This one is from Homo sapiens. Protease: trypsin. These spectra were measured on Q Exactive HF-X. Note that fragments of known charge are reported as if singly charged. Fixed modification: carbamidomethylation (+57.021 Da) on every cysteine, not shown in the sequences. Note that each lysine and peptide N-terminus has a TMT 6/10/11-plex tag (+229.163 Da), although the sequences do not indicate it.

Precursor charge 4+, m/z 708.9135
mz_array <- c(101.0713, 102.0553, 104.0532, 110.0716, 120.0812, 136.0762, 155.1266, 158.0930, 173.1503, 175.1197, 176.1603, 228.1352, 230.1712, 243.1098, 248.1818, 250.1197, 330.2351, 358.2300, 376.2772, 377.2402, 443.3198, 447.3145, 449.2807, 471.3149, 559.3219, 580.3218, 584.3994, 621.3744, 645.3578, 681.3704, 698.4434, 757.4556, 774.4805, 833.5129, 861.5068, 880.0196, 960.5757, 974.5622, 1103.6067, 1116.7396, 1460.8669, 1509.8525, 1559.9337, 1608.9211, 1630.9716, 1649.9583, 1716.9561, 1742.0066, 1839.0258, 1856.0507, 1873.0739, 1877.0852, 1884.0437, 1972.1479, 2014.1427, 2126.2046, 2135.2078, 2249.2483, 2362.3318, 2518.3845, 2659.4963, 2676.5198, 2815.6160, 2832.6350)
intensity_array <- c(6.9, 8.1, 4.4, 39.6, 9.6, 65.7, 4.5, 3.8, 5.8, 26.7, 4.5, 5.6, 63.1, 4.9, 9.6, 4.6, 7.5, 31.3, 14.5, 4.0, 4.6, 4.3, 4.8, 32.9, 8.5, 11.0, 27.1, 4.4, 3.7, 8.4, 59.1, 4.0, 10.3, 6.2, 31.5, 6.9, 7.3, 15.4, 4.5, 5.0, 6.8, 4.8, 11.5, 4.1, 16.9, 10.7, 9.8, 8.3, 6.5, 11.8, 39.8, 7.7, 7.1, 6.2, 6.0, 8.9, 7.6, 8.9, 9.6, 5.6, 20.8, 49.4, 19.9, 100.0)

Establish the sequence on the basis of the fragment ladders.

The precursor's neutral mass is 2831.625 Da, given m/z 708.9135 and charge 4+.

y ions: C-terminus first, starting mass water plus a proton (19.018):
y1 175.1197: +156.1019 = R
y(n) 774.4805: +599.3608 = unidentified residues
y(n) 974.5622: +200.0817 = a gap consistent with A + E
y(n) 1103.6067: +129.0445 = E
y(n) 1460.8669: +357.2602 = K(+229.16)
y(n) 1559.9337: +99.0668 = V
y(n) 1630.9716: +71.0379 = A
y(n) 1873.0739: +242.1023 = a gap consistent with N + Q
y(n) 1972.1479: +99.0740 = V
y(n) 2135.2078: +163.0599 = Y
y(n) 2249.2483: +114.0405 = N
y(n) 2362.3318: +113.0835 = L/I
How far from the last y ion to MH+? 470.30 = a gap consistent with L/I + Q, after taking off the terminal +229.16

Start at 1.007 (a proton) and follow the b series from the N-terminus:
b1 358.2300: +357.2227 = Q with the terminal +229.16
b2 471.3149: +113.0849 = L/I
b3 584.3994: +113.0845 = L/I
b4 698.4434: +114.0440 = N
b5 861.5068: +163.0634 = Y
b6 960.5757: +99.0689 = V

From these steps alone: QLLNYV(242.1023 Da)AVKE(200.0817 Da)(599.3608 Da)R. Read L as L or I.

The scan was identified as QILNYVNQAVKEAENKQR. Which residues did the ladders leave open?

NQ weighs 242.102, for the gap of 242.1023.
AE weighs 200.080, for the gap of 200.0817.
NK[TMT6plex]Q weighs 599.359, for the gap of 599.3608.
Whole peptide: calculated 2831.623 Da, measured 2831.625.

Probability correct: 0.99
Labelled peaks: 175.12 [y1], 774.48 [y4], 974.56 [y6], 1103.61 [y7], 1460.87 [y8], 1559.93 [y9], 1630.97 [y10], 880.02 [y11 2+], 1873.07 [y12], 1972.15 [y13], 2135.21 [y14], 2249.25 [y15], 2362.33 [y16], 358.23 [b1], 471.31 [b2], 584.40 [b3], 698.44 [b4], 861.51 [b5], 960.58 [b6], 158.09 [y1-NH3], 757.46 [y4-NH3], 1742.01 [y11-NH3], 1856.05 [y12-NH3], 330.24 [a1], 443.32 [a2], 833.51 [a5], 2832.64 [prec], 228.14 [internal LN], 243.11 [internal NQ], 101.07 [imm Q], 102.06 [imm E], 136.08 [imm Y], 230.17 [intact tag]